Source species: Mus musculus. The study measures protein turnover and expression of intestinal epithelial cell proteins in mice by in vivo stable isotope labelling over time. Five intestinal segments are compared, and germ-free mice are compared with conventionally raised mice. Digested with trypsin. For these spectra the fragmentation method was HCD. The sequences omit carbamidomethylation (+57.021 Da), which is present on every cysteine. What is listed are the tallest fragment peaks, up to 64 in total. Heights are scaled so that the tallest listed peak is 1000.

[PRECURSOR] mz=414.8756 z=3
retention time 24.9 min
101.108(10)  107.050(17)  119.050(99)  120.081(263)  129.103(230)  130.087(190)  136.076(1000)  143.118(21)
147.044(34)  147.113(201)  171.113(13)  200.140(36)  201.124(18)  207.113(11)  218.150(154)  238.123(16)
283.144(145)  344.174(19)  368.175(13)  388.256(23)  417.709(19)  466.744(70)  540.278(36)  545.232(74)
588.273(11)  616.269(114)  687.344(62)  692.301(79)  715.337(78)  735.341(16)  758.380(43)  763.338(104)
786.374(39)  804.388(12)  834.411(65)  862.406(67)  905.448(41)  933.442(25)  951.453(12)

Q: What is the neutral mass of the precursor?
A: Computed: 1241.605 Da. Method: (m/z − 1.00728) × 3.

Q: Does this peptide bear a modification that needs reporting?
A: No modification to report.

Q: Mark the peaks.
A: 147.113 y1, 218.150 y2, 388.256 y4, 466.744 y9++, 540.278 y10++, 129.103 y1-H2O, 130.087 y1-NH3, 200.140 y2-H2O, 201.124 y2-NH3, 283.144 a2, 143.118 internal AV-CO, 171.113 internal AV, 101.108 Imm-K, 120.081 Imm-F, 136.076 Imm-Y

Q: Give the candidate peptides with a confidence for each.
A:
  YFSERGDAVAK (confidence 0.99)